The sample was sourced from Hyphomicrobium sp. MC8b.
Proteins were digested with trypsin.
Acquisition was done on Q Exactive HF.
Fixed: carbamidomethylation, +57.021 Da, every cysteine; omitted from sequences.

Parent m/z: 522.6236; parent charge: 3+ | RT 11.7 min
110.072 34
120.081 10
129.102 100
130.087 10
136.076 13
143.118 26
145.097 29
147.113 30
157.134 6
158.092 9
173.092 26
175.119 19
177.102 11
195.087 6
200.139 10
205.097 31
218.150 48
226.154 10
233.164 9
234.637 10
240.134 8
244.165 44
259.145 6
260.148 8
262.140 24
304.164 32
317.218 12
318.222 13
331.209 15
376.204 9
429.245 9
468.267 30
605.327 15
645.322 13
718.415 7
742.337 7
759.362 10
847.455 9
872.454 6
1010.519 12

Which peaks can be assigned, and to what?
175.119 y1; 331.209 y3; 468.267 y4; 234.637 y4 2+; 605.327 y5; 718.415 y6; 847.455 y7; 1010.519 y8; 158.092 y1-NH3; 143.118 a2; 110.072 Imm-H; 136.076 Imm-Y

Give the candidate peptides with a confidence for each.
GLKEKYELHHGVR (confident)

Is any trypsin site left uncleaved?
2, on the C-terminal side of K3 and K5.

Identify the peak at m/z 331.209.
At m/z 331.209: y3, corresponding to the last 3 residues (GVR), charge 1+.

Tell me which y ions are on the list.
y1, y3, y4, y5, y6, y7 and y8.